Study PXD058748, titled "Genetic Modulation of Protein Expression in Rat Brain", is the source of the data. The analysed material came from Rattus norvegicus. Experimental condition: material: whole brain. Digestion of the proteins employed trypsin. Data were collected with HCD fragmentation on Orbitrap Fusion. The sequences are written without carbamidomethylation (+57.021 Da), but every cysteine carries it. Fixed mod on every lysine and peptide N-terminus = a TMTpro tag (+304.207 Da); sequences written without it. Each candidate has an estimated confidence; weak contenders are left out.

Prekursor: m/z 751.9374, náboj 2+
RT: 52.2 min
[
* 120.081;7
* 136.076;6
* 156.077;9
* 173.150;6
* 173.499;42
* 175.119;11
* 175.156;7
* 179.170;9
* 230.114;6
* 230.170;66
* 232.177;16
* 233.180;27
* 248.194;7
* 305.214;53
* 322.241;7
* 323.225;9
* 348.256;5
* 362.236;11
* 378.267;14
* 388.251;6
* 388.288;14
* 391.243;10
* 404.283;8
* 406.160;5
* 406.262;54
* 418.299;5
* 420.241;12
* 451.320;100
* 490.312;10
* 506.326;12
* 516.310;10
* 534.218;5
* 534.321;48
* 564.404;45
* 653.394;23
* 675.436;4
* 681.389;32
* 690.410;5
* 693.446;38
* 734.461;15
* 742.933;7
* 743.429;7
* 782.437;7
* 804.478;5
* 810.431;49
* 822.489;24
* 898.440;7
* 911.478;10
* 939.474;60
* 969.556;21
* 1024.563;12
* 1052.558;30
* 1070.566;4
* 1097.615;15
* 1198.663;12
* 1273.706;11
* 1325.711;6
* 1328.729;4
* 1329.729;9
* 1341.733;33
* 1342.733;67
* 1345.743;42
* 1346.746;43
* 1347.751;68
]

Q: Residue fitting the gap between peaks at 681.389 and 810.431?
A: Delta = 129.042; match: glutamate (E) (residue mass 129.043).

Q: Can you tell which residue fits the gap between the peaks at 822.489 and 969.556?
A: The gap equals 147.067 and corresponds to phenylalanine (F), which has a residue mass of 147.068.

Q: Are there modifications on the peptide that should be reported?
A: No, there is none to report.

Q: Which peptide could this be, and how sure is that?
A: TQFEELK
Confidence: high

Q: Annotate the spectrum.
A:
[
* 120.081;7 F immonium
* 136.076;6 unknown
* 156.077;9 unknown
* 173.150;6 unknown
* 173.499;42 unknown
* 175.119;11 unknown
* 175.156;7 unknown
* 179.170;9 unknown
* 230.114;6 unknown
* 230.170;66 unknown
* 232.177;16 unknown
* 233.180;27 unknown
* 248.194;7 unknown
* 305.214;53 tag ion
* 322.241;7 unknown
* 323.225;9 unknown
* 348.256;5 unknown
* 362.236;11 unknown
* 378.267;14 a1
* 388.251;6 unknown
* 388.288;14 unknown
* 391.243;10 unknown
* 404.283;8 unknown
* 406.160;5 internal-FEE
* 406.262;54 b1
* 418.299;5 unknown
* 420.241;12 unknown
* 451.320;100 y1
* 490.312;10 unknown
* 506.326;12 a2
* 516.310;10 b2-H2O
* 534.218;5 internal-QFEE
* 534.321;48 b2
* 564.404;45 y2
* 653.394;23 a3
* 675.436;4 y3-H2O
* 681.389;32 b3
* 690.410;5 unknown
* 693.446;38 y3
* 734.461;15 unknown
* 742.933;7 prec-H2O++
* 743.429;7 prec-NH3++
* 782.437;7 a4
* 804.478;5 y4-H2O
* 810.431;49 b4
* 822.489;24 y4
* 898.440;7 unknown
* 911.478;10 a5
* 939.474;60 b5
* 969.556;21 y5
* 1024.563;12 a6
* 1052.558;30 b6
* 1070.566;4 unknown
* 1097.615;15 y6
* 1198.663;12 unknown
* 1273.706;11 unknown
* 1325.711;6 unknown
* 1328.729;4 unknown
* 1329.729;9 unknown
* 1341.733;33 unknown
* 1342.733;67 unknown
* 1345.743;42 unknown
* 1346.746;43 unknown
* 1347.751;68 unknown
]

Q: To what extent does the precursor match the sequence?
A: The theoretical value, m/z 751.9391, yields a relative error of -2.3 ppm.

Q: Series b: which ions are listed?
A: b1, b2, b3, b4, b5 and b6.

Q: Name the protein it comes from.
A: Nucleoprotein TPR (Tpr, F1MA98), residues 1443 to 1449.